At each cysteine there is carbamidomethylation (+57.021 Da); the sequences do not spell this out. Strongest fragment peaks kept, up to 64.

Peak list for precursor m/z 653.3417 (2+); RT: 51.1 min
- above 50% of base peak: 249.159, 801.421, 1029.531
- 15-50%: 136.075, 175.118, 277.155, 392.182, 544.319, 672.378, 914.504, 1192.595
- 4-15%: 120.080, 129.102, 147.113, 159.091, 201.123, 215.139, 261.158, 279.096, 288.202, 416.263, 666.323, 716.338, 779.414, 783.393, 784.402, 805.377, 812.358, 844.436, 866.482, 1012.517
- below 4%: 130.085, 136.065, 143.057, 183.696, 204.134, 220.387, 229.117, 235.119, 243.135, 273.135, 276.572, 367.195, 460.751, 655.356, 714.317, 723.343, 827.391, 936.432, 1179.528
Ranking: {"LYDIEQQQIR": "very strong"}
PTMs: none; Chemical formula: C57H92N16O19; Error: -2.8 ppm; Protein match: Lambda-crystallin homolog (CRYL1, Q9Y2S2); Position in protein: 34-43; Species: Homo sapiens
Fragment assignments:
y1: 175.118
y2: 288.202
y3: 416.263
y4: 544.319
y5: 672.378
y6: 801.421
y7: 914.504
y8: 1029.531
y9: 1192.595
b2: 277.155
b3: 392.182
y5-NH3: 655.356
a2: 249.159
int(DI-CO): 201.123
int(IE-CO): 215.139
int(DI): 229.117
int(IE): 243.135
int(YD): 279.096
imm. Y: 136.075

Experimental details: Derived from Homo sapiens. Digestion enzyme: trypsin. Acquired on Orbitrap Fusion Lumos.